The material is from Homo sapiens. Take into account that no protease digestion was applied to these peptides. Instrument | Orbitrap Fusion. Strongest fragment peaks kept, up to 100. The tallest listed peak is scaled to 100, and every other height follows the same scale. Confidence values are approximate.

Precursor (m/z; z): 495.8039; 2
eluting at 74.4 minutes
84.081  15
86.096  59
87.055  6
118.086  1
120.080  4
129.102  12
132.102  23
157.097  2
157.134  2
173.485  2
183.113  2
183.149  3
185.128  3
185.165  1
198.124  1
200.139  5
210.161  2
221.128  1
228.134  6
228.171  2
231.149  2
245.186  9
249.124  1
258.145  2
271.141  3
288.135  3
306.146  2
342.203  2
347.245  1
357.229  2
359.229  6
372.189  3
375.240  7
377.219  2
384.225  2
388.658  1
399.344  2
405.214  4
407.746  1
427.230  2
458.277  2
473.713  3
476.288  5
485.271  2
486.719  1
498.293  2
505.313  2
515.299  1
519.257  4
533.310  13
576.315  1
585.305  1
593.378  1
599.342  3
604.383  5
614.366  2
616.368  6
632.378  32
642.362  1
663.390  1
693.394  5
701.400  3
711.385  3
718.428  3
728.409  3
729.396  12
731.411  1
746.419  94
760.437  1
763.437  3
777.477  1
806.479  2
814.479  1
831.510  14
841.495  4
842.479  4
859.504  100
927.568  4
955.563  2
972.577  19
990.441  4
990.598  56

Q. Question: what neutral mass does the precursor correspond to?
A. It comes to 989.593 Da, via (m/z − 1.00728) × 2.

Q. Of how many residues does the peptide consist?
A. 9 residues in total.

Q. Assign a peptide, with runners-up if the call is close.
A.
- KVFTGVNLL | very high, 99%

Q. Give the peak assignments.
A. 84.081 = Imm-K-17, 86.096 = Imm-L/I, 87.055 = Imm-N, 120.080 = Imm-F, 129.102 = int. GV-28, 132.102 = y1, 157.097 = int. GV, 200.139 = int. NL-28, 210.161 = b2-18, 221.128 = int. FT-28, 228.134 = int. NL, 228.171 = b2, 245.186 = y2, 249.124 = int. FT, 258.145 = int. TGV, 271.141 = int. GVN, 288.135 = int. FTG-18, 306.146 = int. FTG, 342.203 = y3-17, 347.245 = a3, 357.229 = b3-18, 359.229 = y3, 372.189 = int. TGVN, 375.240 = b3, 384.225 = int. GVNL, 405.214 = int. VFTG, 458.277 = b4-18, 476.288 = b4, 498.293 = y5-17, 505.313 = a5, 515.299 = b5-18, 533.310 = b5, 599.342 = y6-17, 604.383 = a6, 614.366 = b6-18, 616.368 = y6, 632.378 = b6, 718.428 = a7, 728.409 = b7-18, 729.396 = b7-17, 746.419 = b7, 763.437 = y7, 831.510 = a8, 841.495 = b8-18, 842.479 = b8-17, 859.504 = b8, 990.598 = precursor

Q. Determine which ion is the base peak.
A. m/z 859.504 is due to b8, that is, the first 8 residues (KVFTGVNL), charge 1+.

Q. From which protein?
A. Cationic amino acid transporter 3 (SLC7A3, Q8WY07), residues 191 to 199.